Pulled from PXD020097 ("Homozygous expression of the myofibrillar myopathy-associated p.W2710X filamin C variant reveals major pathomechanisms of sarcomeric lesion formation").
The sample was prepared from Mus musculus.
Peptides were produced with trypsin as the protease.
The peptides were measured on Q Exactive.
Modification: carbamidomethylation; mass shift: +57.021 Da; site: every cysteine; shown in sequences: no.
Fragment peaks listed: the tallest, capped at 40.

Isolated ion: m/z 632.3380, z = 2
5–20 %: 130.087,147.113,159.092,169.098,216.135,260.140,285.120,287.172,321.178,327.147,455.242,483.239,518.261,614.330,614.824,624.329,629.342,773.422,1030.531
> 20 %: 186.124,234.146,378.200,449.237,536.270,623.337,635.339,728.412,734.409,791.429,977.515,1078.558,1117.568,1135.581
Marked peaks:
- y1 +K, 147.113
- y2 +S, 234.146
- y3 +S, 321.178
- y4 +G, 378.200
- y5 +A, 449.237
- y6 +S, 536.270
- y7 +V, 635.339
- y8 +V, 734.409
- y9 +G, 791.429
- y10 +W, 977.515
- y11 +T, 1078.558
- y12 +G, 1135.581
- b2 +KG, 186.124
- b3 +T, 287.172
- b6 +WGV, 629.342
- b7 +V, 728.412
- b11, 1030.531
- b12 +S, 1117.568
- y1-NH3, 130.087
- y2-H2O, 216.135
- y6-H2O, 518.261
- y9-H2O, 773.422
- b2-NH3, 169.098
- b4-H2O, 455.242
- p-H2O++, 623.337
- imm W, 159.092
Candidates:
#1 KGTWGVVSAGSSK	near certain
PTMs: none
Molecular formula: C55H90N16O18
Calculated monoisotopic mass: 1262.6619 Da
Precursor error: -0.4 ppm
Source protein: Titin (Ttn, A2ASS6)
Protein positions: 19437-19449
Species: Mus musculus